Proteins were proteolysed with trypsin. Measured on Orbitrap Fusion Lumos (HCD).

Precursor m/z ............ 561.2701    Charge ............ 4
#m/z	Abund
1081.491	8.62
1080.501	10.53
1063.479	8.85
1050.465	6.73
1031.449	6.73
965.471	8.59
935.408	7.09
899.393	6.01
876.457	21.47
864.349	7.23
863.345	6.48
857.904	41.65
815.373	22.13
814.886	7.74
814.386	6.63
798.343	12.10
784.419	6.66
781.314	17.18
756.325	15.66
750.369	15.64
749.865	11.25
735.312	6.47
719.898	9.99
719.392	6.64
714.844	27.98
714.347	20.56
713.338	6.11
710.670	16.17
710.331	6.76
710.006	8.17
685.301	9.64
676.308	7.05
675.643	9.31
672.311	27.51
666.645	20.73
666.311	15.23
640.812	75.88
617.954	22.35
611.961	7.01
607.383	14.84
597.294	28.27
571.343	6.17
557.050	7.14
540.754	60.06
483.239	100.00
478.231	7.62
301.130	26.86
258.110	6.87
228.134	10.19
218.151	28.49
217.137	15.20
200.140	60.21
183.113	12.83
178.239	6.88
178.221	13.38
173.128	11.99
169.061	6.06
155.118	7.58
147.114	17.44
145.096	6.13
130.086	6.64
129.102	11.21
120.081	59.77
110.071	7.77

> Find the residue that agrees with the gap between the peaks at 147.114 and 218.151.
Peak-to-peak difference 71.037; matches alanine (A), residue mass 71.037.

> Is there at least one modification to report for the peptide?
Yes. Modification entry: deamidation on N11.

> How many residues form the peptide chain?
19 residues long.

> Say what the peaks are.
483.24 y8++
640.81 y11++
200.14 a2+
540.75 y9++
120.08 Imm-F
857.90 y15++
218.15 y2+
597.29 y10++
714.84 y12++ 13C
672.31 y17+++
301.13 int. YH
617.95 y16+++
815.37 b7+
714.35 y12++
147.11 y1+
750.37 y13++ 13C
798.34 b7-NH3+
749.87 y13++
129.10 y1-H2O+
1080.50 y9+
228.13 b2+
675.64 b17+++
1063.48 y9-NH3+
965.47 y8+
710.01 y18+++
110.07 Imm-H
814.89 y14++ 13C
130.09 y1-NH3+
814.39 y14++

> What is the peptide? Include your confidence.
- NLYHSEAFSIN[+0.9840]FRDAEEAK (0.99)

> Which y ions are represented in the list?
y1, y2, y8, y9, y10, y11, y12, y13, y14, y15, y16, y17 and y18.